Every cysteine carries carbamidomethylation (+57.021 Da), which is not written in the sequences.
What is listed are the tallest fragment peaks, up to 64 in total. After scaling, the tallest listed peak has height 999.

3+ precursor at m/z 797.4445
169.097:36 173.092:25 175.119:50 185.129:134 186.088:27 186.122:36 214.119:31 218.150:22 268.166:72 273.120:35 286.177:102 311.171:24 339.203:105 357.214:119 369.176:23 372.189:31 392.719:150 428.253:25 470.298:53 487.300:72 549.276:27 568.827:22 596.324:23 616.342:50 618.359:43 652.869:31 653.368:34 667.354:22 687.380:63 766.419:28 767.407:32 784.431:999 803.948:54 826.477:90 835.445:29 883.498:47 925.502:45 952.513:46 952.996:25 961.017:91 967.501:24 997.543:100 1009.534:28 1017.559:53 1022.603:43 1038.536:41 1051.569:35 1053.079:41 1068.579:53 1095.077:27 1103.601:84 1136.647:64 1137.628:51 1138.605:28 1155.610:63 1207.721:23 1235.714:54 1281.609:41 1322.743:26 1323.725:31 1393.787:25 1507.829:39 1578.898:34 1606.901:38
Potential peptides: {"AITALAERPVNVSANVPAEALQR": "99%"}
Molecular formula: C103H176N32O33
Mass error: +1.6 ppm
Share of listed intensity explained: 89%
Bond coverage: 17 of 22
Organism: Myxococcus xanthus
Measured neutral mass: 2389.312 Da
Order not fixed by the main ion series: A1-I2, E7-R8, P9-V10, A20-Q22
Peak labels: 175.12 (y1), 487.30 (y4), 616.34 (y5), 687.38 (y6), 784.43 (y7), 392.72 (y7^2), 883.50 (y8), 997.54 (y9), 1068.58 (y10), 1155.61 (y11), 925.50 (y17^2), 961.02 (y18^2), 1017.56 (y19^2), 1053.08 (y20^2), 1103.60 (y21^2), 185.13 (b2), 286.18 (b3), 357.21 (b4), 470.30 (b5), 826.48 (b8), 1022.60 (b10), 1136.65 (b11), 568.83 (b11^2), 1235.71 (b12), 618.36 (b12^2), 1322.74 (b13), 1393.79 (b14), 1507.83 (b15), 1606.90 (b16), 803.95 (b16^2), 952.51 (b19^2), 766.42 (y7-H2O), 767.41 (y7-NH3), 1095.08 (y21-NH3^2), 268.17 (b3-H2O), 339.20 (b4-H2O), 652.87 (b13-H2O^2), 653.37 (b13-NH3^2), 1207.72 (a12), 1578.90 (a16), 169.10 (internal PA), 173.09 (internal TA), 186.09 (internal AN), 186.12 (internal VN-CO), 214.12 (internal VN), 273.12 (internal SAN), 311.17 (internal PVN), 369.18 (internal PAEA), 372.19 (internal NVSA)

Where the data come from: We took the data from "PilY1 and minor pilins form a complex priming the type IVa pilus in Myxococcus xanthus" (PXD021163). The sample was taken from Myxococcus xanthus DK 1622. The sample: strain: DK1622 derivative. The digest was prepared with trypsin. Data were collected on Q Exactive.